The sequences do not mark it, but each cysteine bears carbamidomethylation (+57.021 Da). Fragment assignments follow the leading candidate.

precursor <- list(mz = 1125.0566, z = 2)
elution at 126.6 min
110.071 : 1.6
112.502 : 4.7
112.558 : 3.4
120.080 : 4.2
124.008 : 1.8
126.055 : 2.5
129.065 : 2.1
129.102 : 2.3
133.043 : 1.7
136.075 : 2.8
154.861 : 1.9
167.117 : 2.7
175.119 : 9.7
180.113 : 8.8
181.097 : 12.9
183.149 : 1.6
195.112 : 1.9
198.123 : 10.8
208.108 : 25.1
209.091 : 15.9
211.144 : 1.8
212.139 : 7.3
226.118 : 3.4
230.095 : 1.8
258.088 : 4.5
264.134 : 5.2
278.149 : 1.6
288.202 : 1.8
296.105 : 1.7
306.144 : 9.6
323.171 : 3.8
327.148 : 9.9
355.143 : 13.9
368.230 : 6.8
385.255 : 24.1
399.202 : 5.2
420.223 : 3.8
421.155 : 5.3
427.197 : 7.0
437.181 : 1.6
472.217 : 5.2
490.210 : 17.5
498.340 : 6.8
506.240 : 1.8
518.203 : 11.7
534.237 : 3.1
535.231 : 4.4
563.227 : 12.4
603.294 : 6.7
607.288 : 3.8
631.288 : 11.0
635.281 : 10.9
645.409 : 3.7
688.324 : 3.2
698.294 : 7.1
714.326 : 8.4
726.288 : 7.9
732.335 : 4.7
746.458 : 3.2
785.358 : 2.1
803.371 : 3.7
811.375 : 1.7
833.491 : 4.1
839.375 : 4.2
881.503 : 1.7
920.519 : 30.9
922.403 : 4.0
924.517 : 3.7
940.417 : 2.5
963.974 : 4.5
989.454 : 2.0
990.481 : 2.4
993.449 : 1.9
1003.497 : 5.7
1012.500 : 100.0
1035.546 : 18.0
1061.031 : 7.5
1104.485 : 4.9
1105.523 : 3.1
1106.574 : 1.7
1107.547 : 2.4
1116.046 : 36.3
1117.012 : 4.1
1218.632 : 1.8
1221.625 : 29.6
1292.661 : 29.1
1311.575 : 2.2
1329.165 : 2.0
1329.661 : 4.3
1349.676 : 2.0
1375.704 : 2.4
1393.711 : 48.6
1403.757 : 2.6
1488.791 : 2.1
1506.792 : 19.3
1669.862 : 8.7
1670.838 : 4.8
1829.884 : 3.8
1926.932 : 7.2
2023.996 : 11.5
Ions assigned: y1 = 175.119 | y2 = 288.202 | y3 = 385.255 | y4 = 498.340 | y5 = 645.409 | y6 = 746.458 | y7 = 833.491 | y8 = 920.519 | y9 = 1035.546 | y10 = 1221.625 | y11 = 1292.661 | y12 = 1393.711 | y13 = 1506.792 | y14 = 1669.862 | y15 = 1829.884 | y16 = 1926.932 | y16 2+ = 963.974 | y17 = 2023.996 | y17 2+ = 1012.500 | y18 2+ = 1061.031 | b2 = 226.118 | b3 = 323.171 | b4 = 420.223 | y3-NH3 = 368.230 | y12-H2O = 1375.704 | y13-H2O = 1488.791 | y17-H2O 2+ = 1003.497 | b2-H2O = 208.108 | b2-NH3 = 209.091 | b3-NH3 = 306.144 | b5-NH3 = 563.227 | b6-NH3 = 726.288 | b7-NH3 = 839.375 | b8-NH3 = 940.417 | b11-H2O = 1311.575 | a2 = 198.123 | p-H2O 2+ = 1116.046 | int. PP-CO = 167.117 | int. LP-CO = 183.149 | int. PP = 195.112 | int. LP = 211.144 | int. PC-CO = 230.095 | int. PC = 258.088 | int. PPC = 355.143 | int. PCY = 421.155 | int. CYL = 437.181 | int. PPCY = 518.203 | int. PCYL = 534.237 | int. PPCYL = 631.288 | int. PCYLT = 635.281 | int. PPCYLT = 732.335 | immonium F = 120.080 | immonium C(cam) = 133.043 | immonium Y = 136.075
Possible sequences: {"QPPPCYLTAWDSSTFLPLR": "99%"}
Modifications: only the fixed ones
Calculated mass: 2248.0987 Da
Bond coverage: 18 of 18
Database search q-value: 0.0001
Protein: Guanine nucleotide-exchange factor SEC12 (Preb, Q9WUQ2)
Organism: Mus musculus
Neutral mass: 2248.099 Da

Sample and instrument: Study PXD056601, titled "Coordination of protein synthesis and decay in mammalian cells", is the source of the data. Sample organism: Mus musculus. Digestion: trypsin. MS instrument: Orbitrap Exploris 480 | fragmentation: HCD.